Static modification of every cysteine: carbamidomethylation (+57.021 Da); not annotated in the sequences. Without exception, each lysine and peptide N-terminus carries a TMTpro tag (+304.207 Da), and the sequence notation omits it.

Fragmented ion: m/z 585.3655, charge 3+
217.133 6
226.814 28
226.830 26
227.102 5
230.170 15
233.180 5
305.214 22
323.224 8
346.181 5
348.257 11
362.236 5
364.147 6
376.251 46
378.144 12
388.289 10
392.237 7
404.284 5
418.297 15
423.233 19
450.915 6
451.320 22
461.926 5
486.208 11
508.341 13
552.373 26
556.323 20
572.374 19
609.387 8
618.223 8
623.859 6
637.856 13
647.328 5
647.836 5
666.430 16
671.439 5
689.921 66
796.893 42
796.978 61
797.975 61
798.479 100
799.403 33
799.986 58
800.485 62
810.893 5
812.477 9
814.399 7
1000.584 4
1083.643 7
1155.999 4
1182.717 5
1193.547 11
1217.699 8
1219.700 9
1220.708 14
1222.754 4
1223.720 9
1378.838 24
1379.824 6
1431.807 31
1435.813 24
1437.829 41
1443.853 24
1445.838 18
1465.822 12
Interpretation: APVVKVETFR, 95%
Mods: only the fixed ones; Chemical formula: C69[13C]14H138N16[15N]4O20; Calculated mass: 1753.0747 Da; Mass error: -0.0 ppm; Share of listed intensity explained: 22%; Cleavages seen: 5 of 9; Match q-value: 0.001; Protein match: Uncharacterized protein (Bd2932, Q6MJ51); Residues: 715-724; Taxon: Bdellovibrio bacteriovorus; Order not shown by the fragments: P2-V3, V6-E7, T8-R10
Fragment matches: 305.21 -> tag ion; 348.26 -> a_1; 376.25 -> b_1; 423.23 -> y_3; 552.37 -> b_5^2+; 572.37 -> b_3; 666.43 -> b_7^2+; 671.44 -> b_4; 689.92 -> y_9^2+; 1083.64 -> y_6; 1182.72 -> y_7; 1378.84 -> y_9

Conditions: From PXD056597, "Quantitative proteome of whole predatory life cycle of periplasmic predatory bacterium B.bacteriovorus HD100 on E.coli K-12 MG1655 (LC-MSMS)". organism=Bdellovibrio bacteriovorus HD100. Sample conditions: strain: HD100 and K-12 MG1655; material: cell pellet; genotype: wild type; medium: Ca/HEPES buffer. Digestion: trypsin. Source instrument: Orbitrap Fusion Lumos.